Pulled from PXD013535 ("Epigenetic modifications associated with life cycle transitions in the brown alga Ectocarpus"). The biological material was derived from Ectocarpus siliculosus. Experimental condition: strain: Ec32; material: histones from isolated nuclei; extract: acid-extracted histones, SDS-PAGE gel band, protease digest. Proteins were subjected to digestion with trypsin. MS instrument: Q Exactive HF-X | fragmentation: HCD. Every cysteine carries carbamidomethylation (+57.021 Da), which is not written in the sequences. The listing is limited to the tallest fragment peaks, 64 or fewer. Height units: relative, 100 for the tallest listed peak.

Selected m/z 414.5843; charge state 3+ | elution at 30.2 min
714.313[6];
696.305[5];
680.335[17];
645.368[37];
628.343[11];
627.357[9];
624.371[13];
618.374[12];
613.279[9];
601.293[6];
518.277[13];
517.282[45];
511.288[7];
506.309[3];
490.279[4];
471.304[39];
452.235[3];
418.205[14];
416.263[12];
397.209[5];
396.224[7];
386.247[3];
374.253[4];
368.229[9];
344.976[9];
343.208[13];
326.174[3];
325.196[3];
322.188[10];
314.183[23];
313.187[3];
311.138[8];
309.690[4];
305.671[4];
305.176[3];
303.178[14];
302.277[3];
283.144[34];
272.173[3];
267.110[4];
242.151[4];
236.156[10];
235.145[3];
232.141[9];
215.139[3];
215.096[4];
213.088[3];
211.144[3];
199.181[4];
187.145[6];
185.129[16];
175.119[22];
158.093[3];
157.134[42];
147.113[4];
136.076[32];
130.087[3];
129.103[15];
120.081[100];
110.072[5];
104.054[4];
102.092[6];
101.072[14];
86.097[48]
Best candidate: KVADPLFPARK
ID confidence: 99%
Elemental formula: C58H96N16O14
Calculated mass: 1240.7292 Da
Share of listed intensity explained: 35%
Backbone bonds with an ion: 5 of 10
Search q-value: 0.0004
Protein: 60S ribosomal protein L7a (Esi_0043_0040, D8LN40)
Location: 18-28
Organism: Ectocarpus siliculosus
Labelled peaks:
* 86.097 = immonium L/I
* 120.081 = immonium F
* 129.103 = y1-H2O
* 130.087 = y1-NH3
* 147.113 = y1
* 211.144 = b2-NH3
* 236.156 = y4^2+
* 309.690 = y5^2+
* 325.196 = internal PAR
* 326.174 = internal DPL
* 374.253 = y3
* 396.224 = b4-H2O
* 397.209 = b4-NH3
* 471.304 = y4
* 511.288 = b5
* 618.374 = y5
* 624.371 = b6